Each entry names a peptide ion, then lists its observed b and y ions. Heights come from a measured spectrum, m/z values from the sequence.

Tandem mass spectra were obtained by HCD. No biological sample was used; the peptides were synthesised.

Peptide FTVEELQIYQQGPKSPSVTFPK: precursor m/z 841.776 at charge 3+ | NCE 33
```
244.1656: 100 y2
249.1234: 39 b2
782.4119: 30 y14^2
838.9540: 25 y15^2
902.9832: 23 y16^2
959.5253: 20 y17^2
1144.6361: 19 y11
1088.5679: 18 y19^2
391.2340: 17 y3
775.4349: 17 y7
147.1128: 16 y1
862.4669: 12 y8
492.2816: 12 y4
1087.6146: 11 y10
1024.0466: 10 y18^2
477.2344: 10 b4
1138.1021: 9 y20^2
700.8802: 7 y13^2
1563.8165: 5 y14
1272.6947: 5 y12
847.4196: 5 b7
606.2770: 5 b5
636.8510: 4 y12^2
1400.7533: 4 y13
348.1918: 3 b3
1676.9006: 3 y15
719.3610: 3 b6
572.8217: 3 y11^2
```

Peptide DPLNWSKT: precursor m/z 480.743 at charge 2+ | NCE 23
```
423.2294: 100 y7^2
635.3148: 96 y5
213.0870: 57 b2
521.2719: 51 y4
326.1711: 49 b3
748.3988: 49 y6
120.0655: 47 y1
440.2140: 42 b4
335.1925: 36 y3
248.1605: 30 y2
713.3253: 29 b6
626.2933: 21 b5
421.2138: 18 b7^2
374.7030: 14 y6^2
841.4203: 11 b7
845.4516: 2 y7
318.1610: 1 y5^2
261.1396: 1 y4^2
```

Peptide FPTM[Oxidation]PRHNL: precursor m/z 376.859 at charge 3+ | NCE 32
```
636.3576: 100 y5
884.4407: 24 y7
783.3930: 19 y6
132.1019: 19 y1
491.2504: 16 y8^2
442.7240: 15 y7^2
383.2037: 7 y3
392.2001: 7 y6^2
318.6824: 6 y5^2
246.1448: 5 y2
245.1284: 3 b2
442.2158: 2 b7^2
```

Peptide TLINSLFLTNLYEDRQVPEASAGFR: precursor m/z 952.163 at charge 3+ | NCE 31
```
1107.0529: 100 y19^2
1033.5187: 53 y18^2
976.9767: 51 y17^2
1163.5950: 29 y20^2
834.4105: 24 y8
609.3229: 23 y11^2
926.4528: 19 y16^2
642.3821: 12 b6
812.8893: 10 y14^2
608.3151: 9 y6
666.8364: 8 y12^2
529.2980: 7 b5
175.1190: 7 y1
1217.6385: 6 y11
869.4314: 6 y15^2
731.3577: 6 y13^2
215.1390: 5 b2
417.7089: 4 y8^2
933.4789: 4 y9
1061.5375: 4 y10
789.4505: 2 b7
537.2780: 2 y5
737.3577: 2 y7
450.2459: 1 y4
```

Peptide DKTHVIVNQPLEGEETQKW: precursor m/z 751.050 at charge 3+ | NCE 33
```
333.1921: 100 y2
581.3042: 87 b5
518.2827: 72 b9^2
694.3882: 71 b6
1035.5582: 69 b9
877.4050: 62 y7
793.4567: 58 b7
1006.4476: 55 y8
1216.5845: 54 y10
608.7958: 41 y10^2
454.2534: 40 b8^2
907.4996: 38 b8
482.2358: 34 b4
205.0972: 32 y1
562.2984: 30 y4
691.3409: 23 y5
397.2320: 21 b7^2
566.8091: 21 b10^2
1119.5317: 19 y9
347.6978: 17 b6^2
461.2507: 17 y3
820.3835: 12 y6
291.1557: 8 b5^2
244.1292: 7 b2
623.3511: 6 b11^2
345.1768: 5 b3
845.4258: 4 b15^2
```